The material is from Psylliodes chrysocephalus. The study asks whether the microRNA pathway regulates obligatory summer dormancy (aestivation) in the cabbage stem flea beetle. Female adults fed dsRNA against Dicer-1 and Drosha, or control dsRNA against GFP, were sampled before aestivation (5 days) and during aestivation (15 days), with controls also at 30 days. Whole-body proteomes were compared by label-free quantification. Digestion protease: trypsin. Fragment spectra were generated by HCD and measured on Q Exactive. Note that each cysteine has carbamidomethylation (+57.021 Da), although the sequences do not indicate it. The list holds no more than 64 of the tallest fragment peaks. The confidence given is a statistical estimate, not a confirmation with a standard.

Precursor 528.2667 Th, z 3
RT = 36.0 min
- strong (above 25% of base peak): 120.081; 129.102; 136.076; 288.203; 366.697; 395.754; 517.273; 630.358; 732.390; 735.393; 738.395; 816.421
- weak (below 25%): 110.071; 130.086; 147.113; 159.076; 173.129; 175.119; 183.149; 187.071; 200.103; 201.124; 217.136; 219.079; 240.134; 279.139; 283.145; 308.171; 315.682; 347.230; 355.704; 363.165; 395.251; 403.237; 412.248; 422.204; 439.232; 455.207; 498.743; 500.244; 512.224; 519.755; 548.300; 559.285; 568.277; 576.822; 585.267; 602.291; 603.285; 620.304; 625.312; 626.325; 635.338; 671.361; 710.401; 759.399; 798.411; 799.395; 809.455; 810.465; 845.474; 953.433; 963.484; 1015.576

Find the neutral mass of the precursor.
From (m/z − 1.00728) × 3 we get 1581.778 Da.

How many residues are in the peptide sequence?
Residues: 13.

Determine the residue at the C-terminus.
Residue: arginine (R).

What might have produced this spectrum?
EKAQYFGELNDLR (near certain)

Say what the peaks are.
y1 175.119, y2 288.203, y4 517.273, y5 630.358, y5²⁺ 315.682, y6 759.399, y7 816.421, y8 963.484, b5 620.304, b8 953.433, y4-NH3 500.244, y7-H2O 798.411, y7-NH3 799.395, b2-H2O 240.134, b4-H2O 439.232, b5-H2O 602.291, internal GE-CO 159.076, internal GE 187.071, internal AQ 200.103, internal AQY 363.165, imm(F) 120.081, imm(Y) 136.076

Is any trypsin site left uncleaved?
It contains 1, located after K2.